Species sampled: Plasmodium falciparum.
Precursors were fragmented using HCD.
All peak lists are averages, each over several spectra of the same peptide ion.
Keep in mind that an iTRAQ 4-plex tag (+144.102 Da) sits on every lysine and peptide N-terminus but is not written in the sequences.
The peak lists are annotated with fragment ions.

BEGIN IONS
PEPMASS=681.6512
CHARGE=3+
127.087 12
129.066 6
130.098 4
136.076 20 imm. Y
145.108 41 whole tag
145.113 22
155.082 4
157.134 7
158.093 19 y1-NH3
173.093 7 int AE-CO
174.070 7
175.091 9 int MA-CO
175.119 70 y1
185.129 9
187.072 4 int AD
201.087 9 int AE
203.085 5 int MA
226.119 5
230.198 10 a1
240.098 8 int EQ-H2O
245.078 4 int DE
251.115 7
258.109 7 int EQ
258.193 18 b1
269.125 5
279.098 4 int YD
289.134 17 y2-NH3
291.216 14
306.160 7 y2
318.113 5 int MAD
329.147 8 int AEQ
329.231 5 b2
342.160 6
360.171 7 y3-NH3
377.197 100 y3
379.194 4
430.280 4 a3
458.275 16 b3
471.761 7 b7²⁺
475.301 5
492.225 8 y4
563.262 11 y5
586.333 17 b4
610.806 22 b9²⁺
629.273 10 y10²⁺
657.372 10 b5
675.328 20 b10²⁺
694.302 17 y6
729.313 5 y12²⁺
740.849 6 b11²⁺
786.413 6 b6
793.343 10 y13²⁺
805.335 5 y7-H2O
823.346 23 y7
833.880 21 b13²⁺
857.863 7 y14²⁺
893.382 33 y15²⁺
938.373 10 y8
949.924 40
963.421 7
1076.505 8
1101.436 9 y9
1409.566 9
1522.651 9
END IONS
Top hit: LAEQAERYDEMADAMR (prob. 99%)
Mods: only the fixed ones; Monoisotopic mass: 2041.9319 Da; Matched intensity: 78%; Cleavages seen: 15 of 15; Protein: 14-3-3 protein I (14-3-3I, C0H4V6); Taxon: Plasmodium falciparum